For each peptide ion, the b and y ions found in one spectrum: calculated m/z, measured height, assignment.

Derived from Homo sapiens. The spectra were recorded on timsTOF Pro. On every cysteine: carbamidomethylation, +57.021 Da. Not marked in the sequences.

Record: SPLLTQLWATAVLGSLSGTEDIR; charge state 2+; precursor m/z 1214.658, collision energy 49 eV
512.308 100 b5
640.366 76 b6
753.451 45 b7
939.530 34 b8
977.490 15 y9
1010.567 50 b9
1034.511 49 y10
1147.595 87 y11
1246.664 60 y12
1317.701 31 y13
1418.749 41 y14
1538.858 36 b15

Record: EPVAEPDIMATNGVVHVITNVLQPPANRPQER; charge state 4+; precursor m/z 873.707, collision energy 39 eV
397.208 64 b4
526.251 60 b5
532.783 64 y9++
799.417 79 y6
810.434 100 y14++
1064.560 61 y9
1220.164 73 y22++

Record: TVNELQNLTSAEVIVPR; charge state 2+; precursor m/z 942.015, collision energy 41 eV
272.172 53 y2
371.240 100 y3
484.324 38 y4
557.293 19 b5
583.393 31 y5
685.352 56 b6
712.435 32 y6
783.472 17 y7
799.394 53 b7
870.504 54 y8
912.479 41 b8
971.552 31 y9
1013.526 30 b9
1084.636 21 y10
1171.595 28 b11
1198.679 29 y11
1326.738 60 y12
1399.706 23 b13
1439.822 36 y13
1512.790 5 b14

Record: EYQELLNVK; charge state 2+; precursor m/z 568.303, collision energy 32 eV
246.181 52 y2
360.224 78 y3
421.172 29 b3
473.308 100 y4
586.392 65 y5
663.298 17 b5
715.435 37 y6
776.383 28 b6
843.493 30 y7
1006.557 37 y8

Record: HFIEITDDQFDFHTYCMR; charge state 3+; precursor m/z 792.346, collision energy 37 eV
285.135 71 b2
306.159 45 y2
398.219 100 b3
428.714 84 b7++
434.184 69 y6++
466.190 39 y3
507.718 85 y7++
527.261 69 b4
565.231 55 y8++
629.253 41 y4
638.766 81 y9++
640.345 60 b5
702.795 79 y10++
730.301 80 y5
741.393 16 b6
856.420 66 b7
867.360 43 y6
868.346 45 y13++
924.888 51 y14++
971.447 72 b8
989.409 60 y15++
1014.428 56 y7
1045.951 69 y16++
1119.485 77 y17++
1129.455 49 y8
1276.524 13 y9
1361.601 37 b11